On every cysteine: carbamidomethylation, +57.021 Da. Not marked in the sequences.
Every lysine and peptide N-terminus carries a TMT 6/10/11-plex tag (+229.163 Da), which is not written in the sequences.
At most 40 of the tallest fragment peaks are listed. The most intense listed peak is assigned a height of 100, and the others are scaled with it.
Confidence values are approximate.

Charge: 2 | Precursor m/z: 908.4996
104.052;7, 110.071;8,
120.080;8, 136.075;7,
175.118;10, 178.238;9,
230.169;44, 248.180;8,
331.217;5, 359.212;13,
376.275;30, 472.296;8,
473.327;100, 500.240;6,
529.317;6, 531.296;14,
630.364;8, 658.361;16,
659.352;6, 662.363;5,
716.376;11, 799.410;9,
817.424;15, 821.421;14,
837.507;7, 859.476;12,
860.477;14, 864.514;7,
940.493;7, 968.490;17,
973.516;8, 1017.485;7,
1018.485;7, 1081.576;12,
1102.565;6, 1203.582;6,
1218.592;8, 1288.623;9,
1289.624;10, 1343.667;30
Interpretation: ELGEYFLFDPK [very strong]
Calculated monoisotopic mass: 1814.9860 Da | Mass error: -0.8 ppm | Matched intensity: 61% | From protein: Diaphanous related formin 1 (DIAPH1, A0ABI8AE15) | Protein positions: 1135-1145 | Protein's organism: Felis catus | Neutral mass: 1814.985 Da
Ion assignments:
imm(F)	120.08
imm(Y)	136.08
tag ion	230.17
a1	331.22
b1	359.21
y1	376.28
b2	472.30
y2	473.33
b3	529.32
a4	630.36
b4	658.36
b5	821.42
a6	940.49
b6	968.49
b7	1081.58
b9	1343.67

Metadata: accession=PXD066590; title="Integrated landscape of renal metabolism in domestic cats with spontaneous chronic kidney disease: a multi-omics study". Sample species: Felis catus. Sample details: material: kidney cortex. The digest was prepared with trypsin. Acquired on Orbitrap Fusion Lumos.